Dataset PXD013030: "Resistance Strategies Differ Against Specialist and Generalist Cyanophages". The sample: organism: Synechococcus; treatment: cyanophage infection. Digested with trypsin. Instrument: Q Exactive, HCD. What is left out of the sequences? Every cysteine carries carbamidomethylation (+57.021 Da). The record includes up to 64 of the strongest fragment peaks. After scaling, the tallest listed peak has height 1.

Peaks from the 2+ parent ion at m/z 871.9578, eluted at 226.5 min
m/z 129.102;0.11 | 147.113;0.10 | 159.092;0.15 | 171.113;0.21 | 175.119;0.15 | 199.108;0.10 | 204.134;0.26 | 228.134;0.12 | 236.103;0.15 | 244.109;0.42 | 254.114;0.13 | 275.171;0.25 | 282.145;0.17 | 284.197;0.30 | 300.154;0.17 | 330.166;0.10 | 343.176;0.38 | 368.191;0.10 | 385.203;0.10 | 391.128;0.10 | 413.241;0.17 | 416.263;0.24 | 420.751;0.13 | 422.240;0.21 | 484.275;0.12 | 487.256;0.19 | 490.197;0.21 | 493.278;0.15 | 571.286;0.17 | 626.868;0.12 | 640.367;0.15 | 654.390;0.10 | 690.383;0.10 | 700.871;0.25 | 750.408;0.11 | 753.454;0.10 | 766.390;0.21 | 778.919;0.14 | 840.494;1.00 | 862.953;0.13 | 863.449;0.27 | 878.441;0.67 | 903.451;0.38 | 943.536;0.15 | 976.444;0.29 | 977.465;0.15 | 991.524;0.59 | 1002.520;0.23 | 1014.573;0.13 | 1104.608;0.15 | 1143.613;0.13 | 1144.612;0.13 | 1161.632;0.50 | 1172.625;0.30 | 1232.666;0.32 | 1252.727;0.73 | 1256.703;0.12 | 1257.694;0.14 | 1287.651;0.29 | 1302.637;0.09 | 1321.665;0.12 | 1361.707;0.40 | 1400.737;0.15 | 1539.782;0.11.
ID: WGVLDGLVHCLAFAGK
Confidence: near certain, 99%
Alternative assignments: -
Theoretical neutral mass: 1741.8974 Da; Bonds covered: 13 of 15; Precursor neutral mass: 1741.901 Da
Peak identities:
147.11 → y1+
204.13 → y2+
275.17 → y3+
422.24 → y4+
493.28 → y5+
766.39 → y7+
903.45 → y8+
1002.52 → y9+
1172.63 → y11+
1287.65 → y12+
1400.74 → y13+
700.87 → y13++
750.41 → y14++
778.92 → y15++
244.11 → b2+
343.18 → b3+
571.29 → b5+
1321.67 → b12+
1539.78 → b14+
129.10 → y1-H2O+
862.95 → parent-H2O++
863.45 → parent-NH3++
159.09 → Imm-W
Probable co-eluting peptide: VALVEAGIIGMTVSEVR, 2+, precursor 872.49. Ions: b2+ 171.11, y1+ 175.12, b3+ 284.20, b7+ 640.37, y6+ 690.38, b8+ 753.45, y8+ 878.44, y9+ 991.52, y10+ 1104.61, y11+ 1161.63, y12+ 1232.67, y13+ 1361.71